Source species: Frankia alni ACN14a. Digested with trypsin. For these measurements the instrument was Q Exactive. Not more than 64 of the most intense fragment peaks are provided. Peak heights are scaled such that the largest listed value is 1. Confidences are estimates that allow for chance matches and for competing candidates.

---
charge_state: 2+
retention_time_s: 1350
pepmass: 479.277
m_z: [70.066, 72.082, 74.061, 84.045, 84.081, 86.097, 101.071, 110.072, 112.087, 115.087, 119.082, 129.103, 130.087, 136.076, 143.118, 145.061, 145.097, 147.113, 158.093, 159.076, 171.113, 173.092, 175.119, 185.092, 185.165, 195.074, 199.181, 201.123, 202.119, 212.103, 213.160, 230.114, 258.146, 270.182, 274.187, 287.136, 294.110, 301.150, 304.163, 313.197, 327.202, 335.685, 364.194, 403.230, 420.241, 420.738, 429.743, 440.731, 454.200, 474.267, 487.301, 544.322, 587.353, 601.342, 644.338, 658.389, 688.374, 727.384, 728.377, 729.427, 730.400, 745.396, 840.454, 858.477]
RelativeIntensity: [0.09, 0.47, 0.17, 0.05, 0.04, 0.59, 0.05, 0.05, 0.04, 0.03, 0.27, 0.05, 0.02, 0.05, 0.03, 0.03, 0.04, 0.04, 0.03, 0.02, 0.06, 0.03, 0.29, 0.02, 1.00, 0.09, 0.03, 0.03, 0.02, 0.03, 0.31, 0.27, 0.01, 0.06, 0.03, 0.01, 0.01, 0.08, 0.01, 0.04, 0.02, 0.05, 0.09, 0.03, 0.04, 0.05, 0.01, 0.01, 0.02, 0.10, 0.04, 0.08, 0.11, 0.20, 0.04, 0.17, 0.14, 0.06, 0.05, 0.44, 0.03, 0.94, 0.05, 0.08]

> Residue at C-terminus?
Residue: arginine (R).

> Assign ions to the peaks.
- y1, 175.119
- y2, 274.187
- y5, 487.301
- y6, 544.322
- y7, 601.342
- y8, 688.374
- y9, 745.396
- y10, 858.477
- y10 2+, 429.743
- b2, 213.160
- b3, 270.182
- y1-NH3, 158.093
- y8-H2O 2+, 335.685
- y9-H2O, 727.384
- y9-H2O 2+, 364.194
- y10-H2O 2+, 420.738
- a2, 185.165
- internal LG-CO, 143.118
- internal GS, 145.061
- internal LG, 171.113
- internal LGS, 258.146
- Imm-V, 72.082
- Imm-L/I, 86.097
- Imm-R-NH3, 112.087

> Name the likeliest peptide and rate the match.
VLGSGGGGVVR
Confidence: confident, 99%
Competing matches: none
Another precursor seems to contribute: TQAALAVER, 2+, precursor 479.77. Ions: b2 230.114, b3 301.150, y2 304.163, y3 403.230, y4 474.267, y5 587.353, y6 658.389, y7 729.427